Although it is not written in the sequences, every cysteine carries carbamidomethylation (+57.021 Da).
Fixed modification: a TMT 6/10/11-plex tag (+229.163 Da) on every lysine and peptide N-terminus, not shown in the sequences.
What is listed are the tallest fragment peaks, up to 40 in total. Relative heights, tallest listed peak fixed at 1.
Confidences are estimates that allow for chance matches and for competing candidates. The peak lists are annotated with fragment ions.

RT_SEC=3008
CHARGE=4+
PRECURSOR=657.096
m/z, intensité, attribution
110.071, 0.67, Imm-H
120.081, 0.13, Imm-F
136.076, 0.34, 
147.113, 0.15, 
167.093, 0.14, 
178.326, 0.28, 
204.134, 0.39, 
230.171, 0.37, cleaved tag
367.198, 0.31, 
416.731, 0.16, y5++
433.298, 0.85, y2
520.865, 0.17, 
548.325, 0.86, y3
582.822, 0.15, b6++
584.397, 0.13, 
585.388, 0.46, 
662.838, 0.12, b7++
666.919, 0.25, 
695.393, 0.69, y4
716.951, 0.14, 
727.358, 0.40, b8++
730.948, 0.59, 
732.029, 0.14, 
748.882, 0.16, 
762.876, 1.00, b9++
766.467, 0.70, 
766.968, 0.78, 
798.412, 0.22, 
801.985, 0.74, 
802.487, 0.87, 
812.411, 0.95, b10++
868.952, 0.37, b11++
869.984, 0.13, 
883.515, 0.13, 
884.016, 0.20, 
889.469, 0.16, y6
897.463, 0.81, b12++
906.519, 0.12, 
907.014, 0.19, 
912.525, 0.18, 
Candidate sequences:
1. MESTEKCEAVIGHFN[Deamidated]GK | 99%
Mods: deamidation on N15
Matched intensity: 49%
Bonds covered: 10 of 16
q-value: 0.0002
Precursor neutral mass: 2624.355 Da

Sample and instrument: In terms of species, the sample is from Homo sapiens. The sample: material: cultured cells. Enzymatic digestion was performed using trypsin. Which instrument and fragmentation? Orbitrap Fusion Lumos and HCD.